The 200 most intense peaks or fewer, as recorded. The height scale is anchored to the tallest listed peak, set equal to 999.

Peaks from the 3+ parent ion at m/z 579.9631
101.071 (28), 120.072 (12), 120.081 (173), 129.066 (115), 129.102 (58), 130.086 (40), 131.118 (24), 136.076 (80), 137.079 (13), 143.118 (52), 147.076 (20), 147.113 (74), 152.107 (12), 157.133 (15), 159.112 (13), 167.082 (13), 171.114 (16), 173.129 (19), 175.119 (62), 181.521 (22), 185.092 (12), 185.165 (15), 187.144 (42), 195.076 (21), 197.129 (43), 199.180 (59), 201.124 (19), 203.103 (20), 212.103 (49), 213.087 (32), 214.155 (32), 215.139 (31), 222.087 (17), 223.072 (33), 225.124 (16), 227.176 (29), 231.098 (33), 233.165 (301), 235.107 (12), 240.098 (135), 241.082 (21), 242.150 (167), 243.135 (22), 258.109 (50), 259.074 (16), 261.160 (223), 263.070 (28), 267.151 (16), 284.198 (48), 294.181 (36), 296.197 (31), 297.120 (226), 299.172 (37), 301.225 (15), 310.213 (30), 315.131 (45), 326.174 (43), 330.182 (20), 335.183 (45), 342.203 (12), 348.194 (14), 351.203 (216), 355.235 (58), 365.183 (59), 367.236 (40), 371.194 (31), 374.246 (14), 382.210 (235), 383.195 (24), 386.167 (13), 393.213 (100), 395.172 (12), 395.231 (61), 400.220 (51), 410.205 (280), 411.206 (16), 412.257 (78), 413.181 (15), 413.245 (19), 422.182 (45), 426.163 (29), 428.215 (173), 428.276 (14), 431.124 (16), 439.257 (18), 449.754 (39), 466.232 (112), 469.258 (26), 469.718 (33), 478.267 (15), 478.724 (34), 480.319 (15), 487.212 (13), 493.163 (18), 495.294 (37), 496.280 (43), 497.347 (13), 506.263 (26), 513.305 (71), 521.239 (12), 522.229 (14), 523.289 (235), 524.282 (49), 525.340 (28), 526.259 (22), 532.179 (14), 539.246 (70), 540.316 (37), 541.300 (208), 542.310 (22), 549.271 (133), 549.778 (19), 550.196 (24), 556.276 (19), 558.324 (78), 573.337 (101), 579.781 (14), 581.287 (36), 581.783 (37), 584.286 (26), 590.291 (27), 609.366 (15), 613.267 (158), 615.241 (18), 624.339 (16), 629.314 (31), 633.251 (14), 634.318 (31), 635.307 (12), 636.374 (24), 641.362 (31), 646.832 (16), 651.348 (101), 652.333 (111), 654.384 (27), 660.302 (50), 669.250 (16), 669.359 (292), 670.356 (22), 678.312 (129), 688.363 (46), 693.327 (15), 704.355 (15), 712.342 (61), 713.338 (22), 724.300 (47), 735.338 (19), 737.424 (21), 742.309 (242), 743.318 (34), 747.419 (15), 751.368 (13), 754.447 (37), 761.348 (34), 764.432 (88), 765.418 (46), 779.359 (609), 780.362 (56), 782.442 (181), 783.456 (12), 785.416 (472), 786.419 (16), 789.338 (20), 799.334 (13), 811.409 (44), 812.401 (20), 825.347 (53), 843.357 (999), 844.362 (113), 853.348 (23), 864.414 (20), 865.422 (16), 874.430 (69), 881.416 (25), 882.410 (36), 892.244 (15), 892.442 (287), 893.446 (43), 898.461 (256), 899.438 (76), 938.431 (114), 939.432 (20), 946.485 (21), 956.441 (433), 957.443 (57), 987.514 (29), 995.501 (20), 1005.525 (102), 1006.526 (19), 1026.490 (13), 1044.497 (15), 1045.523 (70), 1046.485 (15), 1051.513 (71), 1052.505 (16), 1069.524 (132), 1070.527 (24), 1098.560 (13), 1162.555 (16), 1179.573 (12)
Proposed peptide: EQGLLQILTEM[+15.9949]DGFK
Est. probability: 99%
Molecular formula: C76H124N18O26S
Matched intensity: 63%
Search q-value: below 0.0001
Protein's organism: Pisum sativum
Neutral mass: 1736.867 Da
Assigned peaks:
147.11	y1
294.18	y2
351.20	y3
466.23	y4
613.27	y5
742.31	y6
843.36	y7
422.18	y7++
956.44	y8
478.72	y8++
1069.52	y9
258.11	b2
315.13	b3
428.22	b4
541.30	b5
669.36	b6
782.44	b7
129.10	y1-H2O
130.09	y1-NH3
549.27	y5-CH4SO
678.31	y6-CH4SO
724.30	y6-H2O
779.36	y7-CH4SO
825.35	y7-H2O
413.18	y7-H2O++
892.44	y8-CH4SO
938.43	y8-H2O
469.72	y8-H2O++
1005.53	y9-CH4SO
1051.51	y9-H2O
526.26	y9-H2O++
1179.57	y10-H2O
590.29	y10-H2O++
646.83	y11-H2O++
240.10	b2-H2O
241.08	b2-NH3
297.12	b3-H2O
410.21	b4-H2O
523.29	b5-H2O
651.35	b6-H2O
652.33	b6-NH3
764.43	b7-H2O
765.42	b7-NH3
400.22	a4
513.31	a5
641.36	a6
754.45	a7
143.12	int. GL-CO
171.11	int. GL
187.14	int. LT-CO
197.13	int. LT-H2O
199.18	int. LL-CO
203.10	int. TE-CO
213.09	int. TE-H2O
214.16	int. LQ-CO
215.14	int. LT
227.18	int. LL
231.10	int. TE
242.15	int. LQ
263.07	int. M[+15.9949]D
284.20	int. GLL
299.17	int. QGL
355.24	int. LLQ
412.26	int. QGLL
493.16	int. TEM[+15.9949]D
101.07	imm. Q
120.08	imm. F
411.21	b4-H2O isotope
670.36	b6 isotope
743.32	y6 isotope
780.36	y7-CH4SO isotope
844.36	y7 isotope
893.45	y8-CH4SO isotope
939.43	y8-H2O isotope
957.44	y8 isotope
1006.53	y9-CH4SO isotope
1070.53	y9 isotope

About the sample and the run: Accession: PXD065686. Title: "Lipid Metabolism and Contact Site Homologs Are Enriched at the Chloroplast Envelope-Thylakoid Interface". The analysed material came from Lathyrus oleraceus. Conditions of this sample: material: chloroplast membrane fraction; extract: sucrose gradient membrane fraction, in-gel tryptic digest. The sample was digested using trypsin. The mass spectrometer was Orbitrap Eclipse.